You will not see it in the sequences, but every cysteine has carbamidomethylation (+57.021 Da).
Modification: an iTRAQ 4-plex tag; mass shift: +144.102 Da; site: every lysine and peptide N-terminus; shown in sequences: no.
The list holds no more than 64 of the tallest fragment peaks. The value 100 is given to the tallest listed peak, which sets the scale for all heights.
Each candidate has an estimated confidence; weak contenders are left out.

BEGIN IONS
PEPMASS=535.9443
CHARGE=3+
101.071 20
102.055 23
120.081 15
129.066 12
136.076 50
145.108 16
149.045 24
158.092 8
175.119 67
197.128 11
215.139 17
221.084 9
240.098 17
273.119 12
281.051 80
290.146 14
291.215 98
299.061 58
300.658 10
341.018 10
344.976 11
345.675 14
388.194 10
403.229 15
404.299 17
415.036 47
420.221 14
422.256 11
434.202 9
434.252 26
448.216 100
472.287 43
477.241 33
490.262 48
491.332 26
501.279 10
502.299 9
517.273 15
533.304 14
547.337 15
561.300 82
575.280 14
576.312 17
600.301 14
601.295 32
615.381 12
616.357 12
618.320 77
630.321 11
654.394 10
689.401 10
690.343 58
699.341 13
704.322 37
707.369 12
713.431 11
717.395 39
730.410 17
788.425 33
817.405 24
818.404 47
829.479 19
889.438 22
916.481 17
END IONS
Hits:
1. SSEIEQAVQSLDR, secure
Calculated monoisotopic mass: 1604.8128 Da; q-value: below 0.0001; Taxon: Mus musculus; Order not shown by the fragments: S1-E3
Ion assignments: b(3) 448.216, b(4) 561.300, y(5) 618.320, y(1) 175.119, b(5) 690.343, y(4) 490.262, b(6) 818.404, y(6) 717.395, y(7) 788.425, y(5)-NH3 601.295, imm(E) 102.055, b(7) 889.438, imm(Q) 101.071, y(8) 916.481, whole tag 145.108, y(3) 403.229, y(2) 290.146, a(3) 420.221, a(4) 533.304, y(2)-NH3 273.119, y(5)-H2O++ 300.658, y(1)-NH3 158.092

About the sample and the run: organism=Mus musculus. Conditions of this sample: material: sperm; itraq mix: Cmtm4 knockout and wild type. The proteins were cleaved with trypsin. Data were collected on Q Exactive.